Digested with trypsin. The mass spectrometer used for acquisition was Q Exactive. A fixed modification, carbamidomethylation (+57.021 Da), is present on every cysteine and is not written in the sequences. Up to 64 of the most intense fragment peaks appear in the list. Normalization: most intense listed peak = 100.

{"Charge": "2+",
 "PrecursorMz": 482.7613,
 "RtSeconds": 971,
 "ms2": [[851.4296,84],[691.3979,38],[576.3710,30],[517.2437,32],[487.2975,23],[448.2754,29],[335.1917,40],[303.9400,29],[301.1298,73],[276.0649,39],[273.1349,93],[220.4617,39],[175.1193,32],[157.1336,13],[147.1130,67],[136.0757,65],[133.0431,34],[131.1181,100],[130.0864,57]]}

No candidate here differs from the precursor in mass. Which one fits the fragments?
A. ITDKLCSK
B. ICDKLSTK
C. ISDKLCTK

B

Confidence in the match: near certain, 99%
Assignments: {"130.09": "y(1)-NH3", "133.04": "C(cam) immonium", "147.11": "y(1)", "276.06": "internal CD", "335.19": "y(3)", "448.28": "y(4)", "517.24": "b(4)", "576.37": "y(5)", "691.40": "y(6)", "851.43": "y(7)"}